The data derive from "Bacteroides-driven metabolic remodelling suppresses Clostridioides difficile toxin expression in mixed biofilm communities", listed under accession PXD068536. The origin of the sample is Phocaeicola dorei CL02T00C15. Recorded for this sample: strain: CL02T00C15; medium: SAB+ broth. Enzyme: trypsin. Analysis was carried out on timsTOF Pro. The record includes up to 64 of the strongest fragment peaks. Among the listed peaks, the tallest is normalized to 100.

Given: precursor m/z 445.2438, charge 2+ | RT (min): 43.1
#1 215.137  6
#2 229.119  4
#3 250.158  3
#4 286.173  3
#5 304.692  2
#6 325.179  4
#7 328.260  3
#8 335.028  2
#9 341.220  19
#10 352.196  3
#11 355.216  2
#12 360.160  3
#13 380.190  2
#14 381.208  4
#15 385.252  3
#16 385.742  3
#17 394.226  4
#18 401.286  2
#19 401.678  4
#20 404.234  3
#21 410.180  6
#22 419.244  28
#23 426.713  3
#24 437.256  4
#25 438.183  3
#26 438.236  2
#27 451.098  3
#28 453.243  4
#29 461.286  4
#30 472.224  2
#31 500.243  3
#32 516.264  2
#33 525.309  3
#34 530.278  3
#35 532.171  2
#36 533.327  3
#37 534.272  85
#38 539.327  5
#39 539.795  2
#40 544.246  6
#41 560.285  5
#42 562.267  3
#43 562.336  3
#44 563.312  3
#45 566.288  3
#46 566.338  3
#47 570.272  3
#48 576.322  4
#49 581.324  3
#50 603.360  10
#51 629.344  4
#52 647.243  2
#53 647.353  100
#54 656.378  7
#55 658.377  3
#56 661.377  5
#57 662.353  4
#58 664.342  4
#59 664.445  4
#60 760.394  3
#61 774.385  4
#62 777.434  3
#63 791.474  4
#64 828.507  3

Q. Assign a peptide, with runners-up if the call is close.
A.
- EIIDMLR (confidence 0.85)
- something unlisted (confidence 0.15)

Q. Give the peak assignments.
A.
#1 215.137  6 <a2>
#2 229.119  4 <int ID>
#3 250.158  3 <unassigned>
#4 286.173  3 <unassigned>
#5 304.692  2 <unassigned>
#6 325.179  4 <unassigned>
#7 328.260  3 <unassigned>
#8 335.028  2 <unassigned>
#9 341.220  19 <unassigned>
#10 352.196  3 <unassigned>
#11 355.216  2 <unassigned>
#12 360.160  3 <int IDM>
#13 380.190  2 <unassigned>
#14 381.208  4 <unassigned>
#15 385.252  3 <unassigned>
#16 385.742  3 <unassigned>
#17 394.226  4 <unassigned>
#18 401.286  2 <unassigned>
#19 401.678  4 <unassigned>
#20 404.234  3 <unassigned>
#21 410.180  6 <unassigned>
#22 419.244  28 <y3>
#23 426.713  3 <unassigned>
#24 437.256  4 <unassigned>
#25 438.183  3 <unassigned>
#26 438.236  2 <unassigned>
#27 451.098  3 <unassigned>
#28 453.243  4 <unassigned>
#29 461.286  4 <unassigned>
#30 472.224  2 <unassigned>
#31 500.243  3 <unassigned>
#32 516.264  2 <y4-H2O>
#33 525.309  3 <unassigned>
#34 530.278  3 <unassigned>
#35 532.171  2 <unassigned>
#36 533.327  3 <unassigned>
#37 534.272  85 <y4>
#38 539.327  5 <unassigned>
#39 539.795  2 <unassigned>
#40 544.246  6 <unassigned>
#41 560.285  5 <unassigned>
#42 562.267  3 <unassigned>
#43 562.336  3 <unassigned>
#44 563.312  3 <unassigned>
#45 566.288  3 <unassigned>
#46 566.338  3 <unassigned>
#47 570.272  3 <unassigned>
#48 576.322  4 <unassigned>
#49 581.324  3 <unassigned>
#50 603.360  10 <unassigned>
#51 629.344  4 <y5-H2O>
#52 647.243  2 <unassigned>
#53 647.353  100 <y5>
#54 656.378  7 <unassigned>
#55 658.377  3 <unassigned>
#56 661.377  5 <unassigned>
#57 662.353  4 <unassigned>
#58 664.342  4 <unassigned>
#59 664.445  4 <unassigned>
#60 760.394  3 <unassigned>
#61 774.385  4 <unassigned>
#62 777.434  3 <unassigned>
#63 791.474  4 <unassigned>
#64 828.507  3 <unassigned>

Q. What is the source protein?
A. 2-amino-3-ketobutyrate coenzyme A ligase (kbl, A0A4R4GBE8), residues 257 to 263.